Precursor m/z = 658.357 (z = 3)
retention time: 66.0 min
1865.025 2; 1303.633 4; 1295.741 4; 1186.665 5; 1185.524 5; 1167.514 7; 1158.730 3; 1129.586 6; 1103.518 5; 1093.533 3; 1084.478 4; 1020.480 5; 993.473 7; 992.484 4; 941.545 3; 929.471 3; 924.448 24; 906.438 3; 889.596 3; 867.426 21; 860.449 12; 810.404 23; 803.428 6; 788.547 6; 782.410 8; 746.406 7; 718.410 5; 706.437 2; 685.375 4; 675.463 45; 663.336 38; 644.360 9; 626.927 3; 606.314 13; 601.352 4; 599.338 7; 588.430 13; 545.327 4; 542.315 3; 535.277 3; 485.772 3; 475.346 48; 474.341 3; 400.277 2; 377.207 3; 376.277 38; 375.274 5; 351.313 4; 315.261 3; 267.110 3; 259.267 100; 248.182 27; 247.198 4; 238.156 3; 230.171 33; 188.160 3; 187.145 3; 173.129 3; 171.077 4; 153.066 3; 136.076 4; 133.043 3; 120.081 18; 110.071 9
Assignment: [TMT6plex]-M[Oxidation]TGAGFGGC[Carbamidomethyl]TISIVK[TMT6plex]
Assignment confidence: 0.99
Mods: a TMT 6/10/11-plex tag on the N-terminus, oxidation on M1, carbamidomethylation on C9 and a TMT 6/10/11-plex tag on K15 | Formula: C80[13C]8H147N19[15N]2O25S2 | Theoretical neutral mass: 1972.0528 Da | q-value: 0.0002 | Source protein: Galactokinase (galK, P39574) | Location: 336-350 | Precursor neutral mass: 1972.049 Da | Order not fixed by the main ion series: T2-G3
Peak assignments: 120.081: F immonium; 133.043: C(cam) immonium; 230.171: intact tag; 376.277: y1; 377.207: b1; 475.346: y2; 535.277: b3; 542.315: b4-CH4SO; 588.430: y3; 599.338: b5-CH4SO; 606.314: b4; 663.336: b5; 675.463: y4; 746.406: b6-CH4SO; 782.410: a6; 788.547: y5; 803.428: b7-CH4SO; 810.404: b6; 860.449: b8-CH4SO; 867.426: b7; 889.596: y6; 906.438: b8-H2O; 924.448: b8; 1020.480: b9-CH4SO; 1084.478: b9; 1167.514: b10-H2O; 1185.524: b10

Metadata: Derived from Bacillus subtilis PY79. Recorded for this sample: strain: PY79; material: mature spores; extract: high pH reversed-phase peptide fraction; fraction: 7. Cleavage enzyme: trypsin. Acquisition was done on Orbitrap Fusion.